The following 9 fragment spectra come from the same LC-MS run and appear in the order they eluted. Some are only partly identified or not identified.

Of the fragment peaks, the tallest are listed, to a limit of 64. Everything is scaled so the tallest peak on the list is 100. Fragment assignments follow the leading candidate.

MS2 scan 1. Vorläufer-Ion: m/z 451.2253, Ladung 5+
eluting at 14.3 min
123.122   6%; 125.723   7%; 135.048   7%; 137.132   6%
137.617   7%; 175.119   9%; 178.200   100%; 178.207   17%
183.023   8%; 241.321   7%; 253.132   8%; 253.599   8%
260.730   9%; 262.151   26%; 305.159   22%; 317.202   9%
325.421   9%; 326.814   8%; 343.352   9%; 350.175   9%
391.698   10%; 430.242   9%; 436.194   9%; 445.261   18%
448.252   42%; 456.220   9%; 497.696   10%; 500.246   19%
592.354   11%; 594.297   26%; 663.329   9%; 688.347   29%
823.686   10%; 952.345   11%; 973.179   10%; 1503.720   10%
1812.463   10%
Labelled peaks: 175.119 y1, 262.151 y2, 317.202 b1, 391.698 y7-H2O^2+, 430.242 y4-H2O, 445.261 b2, 448.252 y4, 456.220 y8-NH3^2+, 500.246 int. DLRD, 594.297 b8^2+, 688.347 b4
Best candidate: [TMT6plex]-SQQDLRDDHQQSHSVSR
Probability: 90%
Modified residues: a TMT 6/10/11-plex tag on the N-terminus
Chemical formula: C87[13C]4H147N32[15N]O34
Stretches of unproven order: Q3-D4, L5-D8, H9-H13, S14-V15

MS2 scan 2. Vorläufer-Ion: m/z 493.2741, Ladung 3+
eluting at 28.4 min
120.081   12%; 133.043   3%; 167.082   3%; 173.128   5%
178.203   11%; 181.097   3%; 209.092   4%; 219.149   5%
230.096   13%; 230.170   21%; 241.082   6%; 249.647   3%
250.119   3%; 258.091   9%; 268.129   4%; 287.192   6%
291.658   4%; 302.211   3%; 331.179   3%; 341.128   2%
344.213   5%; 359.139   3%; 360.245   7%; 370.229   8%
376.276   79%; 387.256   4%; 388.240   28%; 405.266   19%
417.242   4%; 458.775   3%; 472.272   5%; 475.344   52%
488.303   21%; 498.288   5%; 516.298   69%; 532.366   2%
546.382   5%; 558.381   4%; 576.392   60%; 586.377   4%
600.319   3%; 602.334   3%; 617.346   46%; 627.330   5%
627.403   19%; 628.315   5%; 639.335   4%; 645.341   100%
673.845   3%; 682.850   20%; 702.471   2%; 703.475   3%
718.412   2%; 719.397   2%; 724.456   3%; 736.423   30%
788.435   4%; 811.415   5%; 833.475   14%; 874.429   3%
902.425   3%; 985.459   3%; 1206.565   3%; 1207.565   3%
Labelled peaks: 133.043 C(cam) immonium, 230.096 int. PC[Carbamidomethyl]-CO, 230.170 tag ion, 258.091 int. PC[Carbamidomethyl], 287.192 b1, 341.128 int. PC[Carbamidomethyl]T-H2O, 359.139 int. PC[Carbamidomethyl]T, 360.245 a2, 370.229 b2-H2O, 376.276 y1, 388.240 b2, 417.242 y5^2+, 475.344 y2, 488.303 a3, 498.288 b3-H2O, 516.298 b3, 558.381 y3-H2O, 576.392 y3, 617.346 a4, 627.330 b4-H2O, 628.315 b4-NH3, 645.341 b4, 718.412 y4-H2O, 719.397 y4-NH3, 736.423 y4, 833.475 y5, 874.429 a6, 902.425 b6, 985.459 b7-H2O
Best candidate: [TMT6plex]-GTQEPC[Carbamidomethyl]TVK[TMT6plex]
Probability: 90%
Modified residues: a TMT 6/10/11-plex tag on the N-terminus, carbamidomethylation on C6 and a TMT 6/10/11-plex tag on K9
Chemical formula: C57[13C]8H110N14[15N]2O20S
Stretches of unproven order: none

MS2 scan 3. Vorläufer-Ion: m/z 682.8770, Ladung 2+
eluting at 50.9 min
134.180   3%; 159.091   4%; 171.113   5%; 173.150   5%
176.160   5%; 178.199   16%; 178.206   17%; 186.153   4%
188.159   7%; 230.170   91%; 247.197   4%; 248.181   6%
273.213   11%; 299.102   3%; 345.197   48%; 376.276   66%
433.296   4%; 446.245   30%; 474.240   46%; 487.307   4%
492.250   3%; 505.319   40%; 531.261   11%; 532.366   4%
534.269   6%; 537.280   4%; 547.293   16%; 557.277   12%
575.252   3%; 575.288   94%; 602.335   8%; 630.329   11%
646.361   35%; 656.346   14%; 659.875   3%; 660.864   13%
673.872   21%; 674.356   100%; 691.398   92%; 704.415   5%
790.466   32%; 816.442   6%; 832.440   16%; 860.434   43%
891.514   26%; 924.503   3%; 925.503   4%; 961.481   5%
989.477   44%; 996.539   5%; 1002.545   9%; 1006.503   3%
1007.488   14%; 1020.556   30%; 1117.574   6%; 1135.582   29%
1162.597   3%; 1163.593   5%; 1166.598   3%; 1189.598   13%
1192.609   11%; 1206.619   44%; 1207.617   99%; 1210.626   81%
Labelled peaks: 159.091 W immonium, 230.170 tag ion, 345.197 b1, 376.276 y1, 446.245 a2, 474.240 b2, 487.307 y2-H2O, 505.319 y2, 547.293 a3, 557.277 b3-H2O, 575.288 b3, 646.361 a4, 656.346 b4-H2O, 673.872 precursor-H2O^2+, 674.356 b4, 691.398 y3, 790.466 y4, 832.440 a5, 860.434 b5, 891.514 y5, 961.481 a6, 989.477 b6, 1002.545 y6-H2O, 1020.556 y6
Best candidate: [TMT6plex]-DETVWEK[TMT6plex]
Probability: 85%
Alternatives: other - 15%
Modified residues: a TMT 6/10/11-plex tag on the N-terminus and a TMT 6/10/11-plex tag on K7
Chemical formula: C56[13C]8H99N11[15N]2O19
Stretches of unproven order: none

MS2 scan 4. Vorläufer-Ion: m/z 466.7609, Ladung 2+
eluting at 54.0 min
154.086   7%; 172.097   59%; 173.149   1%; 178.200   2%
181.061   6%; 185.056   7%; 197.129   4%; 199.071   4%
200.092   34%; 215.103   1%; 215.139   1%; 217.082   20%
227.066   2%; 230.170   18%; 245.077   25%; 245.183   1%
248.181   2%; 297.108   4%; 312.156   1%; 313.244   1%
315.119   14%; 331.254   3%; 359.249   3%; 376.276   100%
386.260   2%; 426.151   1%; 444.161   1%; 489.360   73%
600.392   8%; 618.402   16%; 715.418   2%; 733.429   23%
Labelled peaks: no ion series assigned
Best candidate: unidentified

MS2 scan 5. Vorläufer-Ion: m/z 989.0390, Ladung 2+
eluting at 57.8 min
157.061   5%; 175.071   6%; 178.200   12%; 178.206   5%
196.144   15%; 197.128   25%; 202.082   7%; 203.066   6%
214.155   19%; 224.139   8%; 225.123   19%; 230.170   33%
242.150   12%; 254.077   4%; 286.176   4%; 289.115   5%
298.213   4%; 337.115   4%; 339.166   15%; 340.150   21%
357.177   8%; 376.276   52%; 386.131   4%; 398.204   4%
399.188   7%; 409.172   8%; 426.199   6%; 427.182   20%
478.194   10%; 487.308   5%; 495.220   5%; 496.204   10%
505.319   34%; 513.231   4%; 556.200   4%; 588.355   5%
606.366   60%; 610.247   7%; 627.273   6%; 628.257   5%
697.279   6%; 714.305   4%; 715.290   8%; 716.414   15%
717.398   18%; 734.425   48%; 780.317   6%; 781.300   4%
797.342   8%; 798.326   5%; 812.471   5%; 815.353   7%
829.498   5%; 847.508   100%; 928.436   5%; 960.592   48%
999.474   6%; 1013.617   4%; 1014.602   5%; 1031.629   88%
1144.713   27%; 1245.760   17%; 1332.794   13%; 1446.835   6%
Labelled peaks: no ion series assigned
Best candidate: unassigned

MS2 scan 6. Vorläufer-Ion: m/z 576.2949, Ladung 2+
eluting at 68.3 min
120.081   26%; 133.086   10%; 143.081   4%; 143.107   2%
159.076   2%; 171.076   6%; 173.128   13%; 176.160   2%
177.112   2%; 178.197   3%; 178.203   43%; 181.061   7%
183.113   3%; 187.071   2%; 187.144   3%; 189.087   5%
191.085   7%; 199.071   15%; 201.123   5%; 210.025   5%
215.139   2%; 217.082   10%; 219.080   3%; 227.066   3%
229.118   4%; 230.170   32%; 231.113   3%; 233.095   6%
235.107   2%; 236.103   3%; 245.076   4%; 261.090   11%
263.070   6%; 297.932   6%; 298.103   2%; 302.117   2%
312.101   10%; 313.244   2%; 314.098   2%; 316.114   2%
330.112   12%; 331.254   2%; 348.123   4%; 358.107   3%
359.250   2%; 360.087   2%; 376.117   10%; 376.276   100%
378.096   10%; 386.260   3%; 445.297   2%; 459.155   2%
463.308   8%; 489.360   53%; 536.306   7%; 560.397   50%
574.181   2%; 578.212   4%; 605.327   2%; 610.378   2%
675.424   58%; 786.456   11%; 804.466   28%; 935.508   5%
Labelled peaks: 159.076 int. AS, 189.087 int. SE-CO, 199.071 int. SE-H2O, 201.123 int. DI-CO, 217.082 int. SE, 227.066 int. ED-H2O, 229.118 int. DI, 230.170 tag ion, 233.095 a2, 245.076 int. ED, 261.090 b2, 330.112 b3-H2O, 348.123 b3, 359.250 y1-NH3, 376.276 y1, 459.155 b4-H2O, 560.397 y3, 574.181 b5-H2O, 675.424 y4, 786.456 y5-H2O, 804.466 y5
Best candidate: [Acetyl]-M[Oxidation]ASEDIAK[TMT6plex]
Probability: 60%
Alternatives: other - 40%

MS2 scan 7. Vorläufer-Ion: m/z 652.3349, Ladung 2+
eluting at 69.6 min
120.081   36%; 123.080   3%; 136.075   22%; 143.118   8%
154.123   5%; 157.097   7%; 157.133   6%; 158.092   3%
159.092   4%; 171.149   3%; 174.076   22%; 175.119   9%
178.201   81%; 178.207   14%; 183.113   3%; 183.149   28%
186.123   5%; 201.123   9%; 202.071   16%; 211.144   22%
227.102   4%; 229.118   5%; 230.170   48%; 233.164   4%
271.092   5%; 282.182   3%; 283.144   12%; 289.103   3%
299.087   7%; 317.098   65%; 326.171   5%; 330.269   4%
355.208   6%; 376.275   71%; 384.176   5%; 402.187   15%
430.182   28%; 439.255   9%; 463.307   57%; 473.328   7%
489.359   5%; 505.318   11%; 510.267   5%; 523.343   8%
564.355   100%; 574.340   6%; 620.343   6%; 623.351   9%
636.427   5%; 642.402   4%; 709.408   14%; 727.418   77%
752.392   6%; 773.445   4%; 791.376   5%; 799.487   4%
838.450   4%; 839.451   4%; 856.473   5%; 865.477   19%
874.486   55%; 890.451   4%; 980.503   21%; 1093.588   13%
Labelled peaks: no ion series assigned
Best candidate: unknown

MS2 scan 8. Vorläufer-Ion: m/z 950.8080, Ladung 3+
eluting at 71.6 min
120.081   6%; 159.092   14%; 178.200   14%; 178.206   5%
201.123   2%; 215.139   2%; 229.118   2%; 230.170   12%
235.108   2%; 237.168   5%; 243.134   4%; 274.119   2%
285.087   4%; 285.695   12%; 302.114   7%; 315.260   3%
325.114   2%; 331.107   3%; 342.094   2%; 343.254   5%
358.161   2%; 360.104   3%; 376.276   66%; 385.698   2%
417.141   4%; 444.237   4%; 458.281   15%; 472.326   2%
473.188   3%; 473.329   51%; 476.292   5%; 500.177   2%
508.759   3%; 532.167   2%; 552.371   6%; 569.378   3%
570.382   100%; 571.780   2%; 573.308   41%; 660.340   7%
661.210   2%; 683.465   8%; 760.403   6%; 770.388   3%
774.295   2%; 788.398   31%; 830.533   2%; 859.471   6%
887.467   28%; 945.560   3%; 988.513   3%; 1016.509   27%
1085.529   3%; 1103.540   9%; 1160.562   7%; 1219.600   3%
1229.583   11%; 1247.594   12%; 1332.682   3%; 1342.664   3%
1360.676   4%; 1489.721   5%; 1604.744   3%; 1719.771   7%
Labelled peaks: no ion series assigned
Best candidate: no reliable match

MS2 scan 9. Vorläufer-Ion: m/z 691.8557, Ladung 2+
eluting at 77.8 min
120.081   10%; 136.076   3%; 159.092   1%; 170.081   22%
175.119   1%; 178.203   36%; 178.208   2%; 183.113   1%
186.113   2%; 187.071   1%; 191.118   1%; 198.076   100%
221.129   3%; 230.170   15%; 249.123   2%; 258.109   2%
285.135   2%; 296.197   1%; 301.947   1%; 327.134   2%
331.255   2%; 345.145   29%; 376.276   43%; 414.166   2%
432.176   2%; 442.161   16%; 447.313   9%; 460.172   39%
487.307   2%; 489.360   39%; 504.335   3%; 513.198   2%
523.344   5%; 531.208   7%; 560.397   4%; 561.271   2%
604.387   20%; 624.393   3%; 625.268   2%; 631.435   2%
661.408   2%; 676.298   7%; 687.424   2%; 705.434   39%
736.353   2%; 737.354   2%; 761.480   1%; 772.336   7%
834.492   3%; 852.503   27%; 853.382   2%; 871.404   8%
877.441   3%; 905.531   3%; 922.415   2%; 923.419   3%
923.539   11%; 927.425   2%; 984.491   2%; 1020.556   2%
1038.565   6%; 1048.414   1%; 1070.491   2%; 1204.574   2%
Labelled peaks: no ion series assigned
Best candidate: none found

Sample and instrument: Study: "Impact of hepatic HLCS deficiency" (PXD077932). The specimen is from Mus musculus. For digestion, trypsin was used. Instrument = Orbitrap Fusion Lumos; fragmentation = HCD.